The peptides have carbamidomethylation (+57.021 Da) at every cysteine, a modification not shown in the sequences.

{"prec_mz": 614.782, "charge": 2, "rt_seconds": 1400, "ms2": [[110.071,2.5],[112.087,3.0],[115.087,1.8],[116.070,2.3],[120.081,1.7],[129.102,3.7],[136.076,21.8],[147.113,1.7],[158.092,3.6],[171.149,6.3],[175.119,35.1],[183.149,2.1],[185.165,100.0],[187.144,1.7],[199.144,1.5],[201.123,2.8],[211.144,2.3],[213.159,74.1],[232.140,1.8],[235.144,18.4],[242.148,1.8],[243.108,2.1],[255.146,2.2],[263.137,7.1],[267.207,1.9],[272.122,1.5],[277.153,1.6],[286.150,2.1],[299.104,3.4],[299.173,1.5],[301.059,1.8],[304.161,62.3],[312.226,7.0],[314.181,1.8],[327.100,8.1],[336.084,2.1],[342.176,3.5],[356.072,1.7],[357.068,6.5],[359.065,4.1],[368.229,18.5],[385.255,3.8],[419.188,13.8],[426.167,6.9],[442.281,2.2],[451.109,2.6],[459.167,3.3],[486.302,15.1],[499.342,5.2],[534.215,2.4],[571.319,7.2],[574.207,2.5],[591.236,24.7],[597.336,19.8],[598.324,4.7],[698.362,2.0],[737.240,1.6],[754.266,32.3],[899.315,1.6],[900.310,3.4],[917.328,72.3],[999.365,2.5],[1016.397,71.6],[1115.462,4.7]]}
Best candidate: LVVYM[Dioxidation]GDDER
How sure: fairly confident
Modifications: dioxidation on M5; Molecular formula: C51H81N13O20S; Calculated monoisotopic mass: 1227.5442 Da; Intensity explained: 82%; Bonds covered: 9 of 9; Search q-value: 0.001; Residues whose order the peaks leave open: none
Ion assignments: immonium R-NH3 112.09, immonium Y 136.08, y1-NH3 158.09, internal VV-CO 171.15, y1 175.12, a2 185.17, internal VV 199.14, b2 213.16, internal VY-CO 235.14, internal VY 263.14, y2-H2O 286.15, internal YM[Dioxidation]-CO 299.10, y2 304.16, b3 312.23, internal YM[Dioxidation] 327.10, internal M[Dioxidation]GD 336.08, y3 419.19, internal VYM[Dioxidation] 426.17, internal M[Dioxidation]GDD 451.11, y7^2+ 459.17, y4 534.22, y5-NH3 574.21, y5 591.24, y6-NH3 737.24, y6 754.27, y7-H2O 899.32, y7-NH3 900.31, y7 917.33, y8-NH3 999.37, y8 1016.40, y9 1115.46

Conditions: Peptides were produced with trypsin as the protease. Instrument and fragmentation method: Q Exactive, HCD.